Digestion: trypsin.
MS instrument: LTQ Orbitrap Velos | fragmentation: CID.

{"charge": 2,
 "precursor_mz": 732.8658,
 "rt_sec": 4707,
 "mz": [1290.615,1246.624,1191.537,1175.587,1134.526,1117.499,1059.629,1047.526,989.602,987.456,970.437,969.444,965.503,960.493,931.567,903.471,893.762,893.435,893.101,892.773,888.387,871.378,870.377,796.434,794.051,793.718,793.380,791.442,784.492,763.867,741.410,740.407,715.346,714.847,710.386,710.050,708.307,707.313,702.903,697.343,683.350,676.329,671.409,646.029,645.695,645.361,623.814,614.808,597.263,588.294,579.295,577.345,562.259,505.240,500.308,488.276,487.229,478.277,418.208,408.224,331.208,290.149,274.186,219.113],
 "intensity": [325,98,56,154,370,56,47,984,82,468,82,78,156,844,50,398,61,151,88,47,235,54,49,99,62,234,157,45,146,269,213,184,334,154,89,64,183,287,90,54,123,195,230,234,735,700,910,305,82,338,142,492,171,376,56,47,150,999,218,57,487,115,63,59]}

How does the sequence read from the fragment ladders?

With a charge of 2+, the precursor at m/z 732.8658 amounts to 1463.717 Da as a neutral molecule.

Beginning at water plus a proton (19.018), read the y ions from the C-terminus:
y2 274.186: +255.168 = possibly R + V (order not shown)
y3 331.208: +57.022 = G
y4 478.277: +147.069 = F
y5 577.345: +99.068 = V
y6 740.407: +163.062 = Y
y7 903.471: +163.064 = Y
y8 960.493: +57.022 = G
y9 1047.526: +87.033 = S
y10 1175.587: +128.061 = Q
y11 1246.624: +71.037 = A
Remaining mass between the last y ion and MH+: 218.10 = possibly A + F (order not shown)

b series | from N-terminus | start H+ (1.007):
b2 219.113: +218.106 = possibly A + F (order not shown)
b3 290.149: +71.036 = A
b4 418.208: +128.059 = Q
b5 505.240: +87.032 = S
b6 562.259: +57.019 = G
b8 888.387: +326.128 = maybe Y + Y
b9 987.456: +99.069 = V
b10 1134.526: +147.070 = F
b11 1191.537: +57.011 = G
b12 1290.615: +99.078 = V
Whole peptide (MH+, less water) minus the last b ion: 156.10 = R

Sequence with mass gaps: {218.106}AQSGYYVFGVR.

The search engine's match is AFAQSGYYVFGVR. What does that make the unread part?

218.106 Da is AF, whose residues add up to 218.106.
Total: 1463.720 Da calculated, 1463.717 Da from the precursor.

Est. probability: 99%
Fragment matches: b2 219.113, y2 274.186, b3 290.149, y3 331.208, b4 418.208, y4 478.277, b5-H2O 487.229, b5 505.240, b6 562.259, y5 577.345, y10-H2O 2+ 579.295, y10 2+ 588.294, y11-H2O 2+ 614.808, y11 2+ 623.814, y12 2+ 697.343, b7-H2O 707.313, y6 740.407, b8-H2O 870.377, b8-H2O iso1 871.378, b8 888.387, y7 903.471, y8 960.493, b9-H2O 969.444, b9-NH3 970.437, b9 987.456, y9 1047.526, b10-NH3 1117.499, b10 1134.526, y10 1175.587, b11 1191.537, y11 1246.624, b12 1290.615